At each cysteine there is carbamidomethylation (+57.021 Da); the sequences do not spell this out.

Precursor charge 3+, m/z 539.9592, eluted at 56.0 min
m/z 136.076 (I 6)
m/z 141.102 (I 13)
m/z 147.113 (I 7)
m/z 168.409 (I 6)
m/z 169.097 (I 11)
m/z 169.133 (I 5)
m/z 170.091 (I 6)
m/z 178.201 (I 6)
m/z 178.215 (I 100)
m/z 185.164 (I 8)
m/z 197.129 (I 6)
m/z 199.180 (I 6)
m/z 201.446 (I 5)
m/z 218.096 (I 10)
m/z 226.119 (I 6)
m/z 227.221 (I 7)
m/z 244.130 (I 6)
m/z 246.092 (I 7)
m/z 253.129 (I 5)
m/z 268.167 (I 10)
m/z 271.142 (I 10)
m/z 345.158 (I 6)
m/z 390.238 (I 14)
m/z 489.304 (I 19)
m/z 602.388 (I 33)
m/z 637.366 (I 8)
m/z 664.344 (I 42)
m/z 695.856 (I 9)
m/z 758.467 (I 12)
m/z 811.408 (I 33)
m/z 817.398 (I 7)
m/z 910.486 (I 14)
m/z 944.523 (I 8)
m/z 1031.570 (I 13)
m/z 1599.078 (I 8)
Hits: {"NMVK(gg)SADGVIVSGVK": "firm, 99%"}
Share of listed intensity explained: 32% | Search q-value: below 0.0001 | Source protein: Sorting nexin-6 (SNX6, Q9UNH7) | Protein's organism: Homo sapiens | Order taken from the database: N1-M2, A6-D7, G8-V9, S12-V14
Assignments:
ion	m/z
y(1)	147.11
a(2)	218.10
int VSG-H2O	226.12
int VSG	244.13
b(2)	246.09
b(3)	345.16
y(4)	390.24
y(5)	489.30
y(6)	602.39
y(12)++	637.37
y(8)	758.47
y(10)	944.52
y(11)	1031.57

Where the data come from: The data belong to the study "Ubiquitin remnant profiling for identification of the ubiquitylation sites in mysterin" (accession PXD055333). The sample was taken from Homo sapiens. The digest was prepared with trypsin. Instrument: Orbitrap Fusion Lumos; fragmentation: HCD.